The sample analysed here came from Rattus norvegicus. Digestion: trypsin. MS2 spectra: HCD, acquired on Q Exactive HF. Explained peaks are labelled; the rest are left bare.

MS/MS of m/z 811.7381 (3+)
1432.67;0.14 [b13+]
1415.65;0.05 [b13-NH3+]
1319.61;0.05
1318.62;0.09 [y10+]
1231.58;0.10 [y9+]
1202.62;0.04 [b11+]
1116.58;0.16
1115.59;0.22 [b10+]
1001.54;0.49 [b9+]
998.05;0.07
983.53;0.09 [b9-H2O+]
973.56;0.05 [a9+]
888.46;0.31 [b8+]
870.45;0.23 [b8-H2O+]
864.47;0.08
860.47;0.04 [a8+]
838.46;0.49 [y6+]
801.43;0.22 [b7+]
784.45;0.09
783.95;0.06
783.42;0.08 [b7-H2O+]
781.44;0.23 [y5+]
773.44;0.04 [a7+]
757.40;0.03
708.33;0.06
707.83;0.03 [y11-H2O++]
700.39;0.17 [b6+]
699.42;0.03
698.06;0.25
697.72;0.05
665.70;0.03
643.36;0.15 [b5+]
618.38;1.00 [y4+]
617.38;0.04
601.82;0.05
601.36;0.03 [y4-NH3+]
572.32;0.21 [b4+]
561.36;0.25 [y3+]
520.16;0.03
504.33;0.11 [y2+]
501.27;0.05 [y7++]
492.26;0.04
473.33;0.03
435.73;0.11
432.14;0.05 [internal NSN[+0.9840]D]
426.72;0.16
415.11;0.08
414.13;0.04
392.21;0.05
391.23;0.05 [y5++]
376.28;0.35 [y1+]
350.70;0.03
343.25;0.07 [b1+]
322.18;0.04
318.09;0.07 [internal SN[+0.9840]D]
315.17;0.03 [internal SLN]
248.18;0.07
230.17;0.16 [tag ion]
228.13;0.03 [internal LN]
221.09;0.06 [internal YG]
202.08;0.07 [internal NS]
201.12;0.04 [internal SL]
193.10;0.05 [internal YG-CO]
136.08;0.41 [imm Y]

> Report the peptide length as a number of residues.
Residues: 20.

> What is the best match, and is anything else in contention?
1. [+229.1629]-IGGDAGTSLNSN[+0.9840]DYGYGGQK[+229.1629] (prob. 0.95)

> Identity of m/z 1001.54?
m/z: 1001.54 | Ion: b9+ | Description: the first 9 residues (IGGDAGTSL), charge 1+

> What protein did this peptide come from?
Far upstream element-binding protein 1 (Fubp1, Q32PX7), residues 41 to 60.